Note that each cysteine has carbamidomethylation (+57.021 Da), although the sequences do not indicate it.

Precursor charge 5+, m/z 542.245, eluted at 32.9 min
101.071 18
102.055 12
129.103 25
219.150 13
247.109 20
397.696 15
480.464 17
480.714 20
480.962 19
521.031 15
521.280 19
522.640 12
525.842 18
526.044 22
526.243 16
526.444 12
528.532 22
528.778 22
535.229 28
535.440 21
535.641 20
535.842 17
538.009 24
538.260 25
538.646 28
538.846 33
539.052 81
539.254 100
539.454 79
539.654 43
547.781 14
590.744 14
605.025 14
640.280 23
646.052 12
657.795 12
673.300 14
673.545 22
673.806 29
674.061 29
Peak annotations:
397.696  y6^2+
535.229  y8^2+
590.744  y9-NH3^2+
101.071  a1
538.646  precursor-H2O^5+
538.846  precursor-NH3^5+
102.055  Imm-E
539.052  precursor-NH3^5+ 13C
539.254  precursor-NH3^5+ 13C2
539.454  precursor-NH3^5+ 13C3
Top candidate: QYTESDKRTCLQQCDSM(+15.99)KQER
ID confidence: 0.60

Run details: The proteins had been digested by trypsin. Spectra were recorded on Orbitrap Exploris 480 using HCD fragmentation.